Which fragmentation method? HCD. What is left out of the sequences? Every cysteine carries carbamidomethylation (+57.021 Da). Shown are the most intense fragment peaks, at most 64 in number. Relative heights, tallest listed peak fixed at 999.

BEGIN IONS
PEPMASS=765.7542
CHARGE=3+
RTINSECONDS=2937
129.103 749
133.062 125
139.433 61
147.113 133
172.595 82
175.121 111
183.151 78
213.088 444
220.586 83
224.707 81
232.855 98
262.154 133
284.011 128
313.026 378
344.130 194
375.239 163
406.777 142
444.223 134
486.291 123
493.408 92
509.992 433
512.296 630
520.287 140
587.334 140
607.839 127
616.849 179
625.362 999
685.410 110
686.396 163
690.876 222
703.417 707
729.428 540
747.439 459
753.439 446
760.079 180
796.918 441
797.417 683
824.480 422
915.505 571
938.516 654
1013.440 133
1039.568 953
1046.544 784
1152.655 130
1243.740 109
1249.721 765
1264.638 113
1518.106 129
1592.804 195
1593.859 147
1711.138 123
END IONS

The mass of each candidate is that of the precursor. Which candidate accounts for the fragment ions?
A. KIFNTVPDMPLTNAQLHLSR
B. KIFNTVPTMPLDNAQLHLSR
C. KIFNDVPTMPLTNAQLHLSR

A fits best. How many b and y ions does each candidate match? 18 for A, 10 for B and 15 for C.

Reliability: 99%
Fragment assignments: y(1) = 175.121; int PD = 213.088; y(2) = 262.154; int PDM = 344.130; y(3) = 375.239; y(4) = 512.296; y(9)²⁺ = 520.287; y(11)-NH3²⁺ = 616.849; y(11)²⁺ = 625.362; b(6)-H2O = 685.410; b(6)-NH3 = 686.396; y(12)²⁺ = 690.876; b(6) = 703.417; y(6) = 753.439; prec-NH3³⁺ = 760.079; y(14)²⁺ = 796.918; y(14)²⁺ iso1 = 797.417; y(7) = 824.480; b(8) = 915.505; y(8) = 938.516; y(9) = 1039.568; b(9) = 1046.544; y(10) = 1152.655; y(11) = 1249.721; y(14) = 1592.804